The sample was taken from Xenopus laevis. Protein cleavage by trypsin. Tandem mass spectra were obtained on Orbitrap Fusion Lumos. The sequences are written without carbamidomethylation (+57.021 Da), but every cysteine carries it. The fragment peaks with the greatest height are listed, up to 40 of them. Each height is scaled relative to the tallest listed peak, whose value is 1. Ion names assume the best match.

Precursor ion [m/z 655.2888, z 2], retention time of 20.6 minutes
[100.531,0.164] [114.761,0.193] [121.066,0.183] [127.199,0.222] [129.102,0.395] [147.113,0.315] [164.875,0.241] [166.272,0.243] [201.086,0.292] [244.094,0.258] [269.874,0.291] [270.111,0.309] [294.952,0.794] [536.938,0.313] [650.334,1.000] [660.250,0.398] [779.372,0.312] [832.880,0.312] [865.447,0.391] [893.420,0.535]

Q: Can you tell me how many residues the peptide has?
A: 11 residues in total.

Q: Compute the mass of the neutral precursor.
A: Neutral mass = 2 × (m/z − 1.00728) = 1308.563 Da.

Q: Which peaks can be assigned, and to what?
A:
mz,ion
147.11,y1
650.33,y5
779.37,y6
893.42,y7
201.09,b2
660.25,b6
129.10,y1-H2O
270.11,b3-H2O
244.09,EN internal

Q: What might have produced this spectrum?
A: [Acetyl]-ASSENEPFCVK (confidence 99%)

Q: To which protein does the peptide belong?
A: DNA topoisomerase 2-binding protein 1-A (topbp1-A, Q800K6), residues 2 to 12 (other genes whose proteins hold it: 1).

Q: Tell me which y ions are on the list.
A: y1, y5, y6 and y7.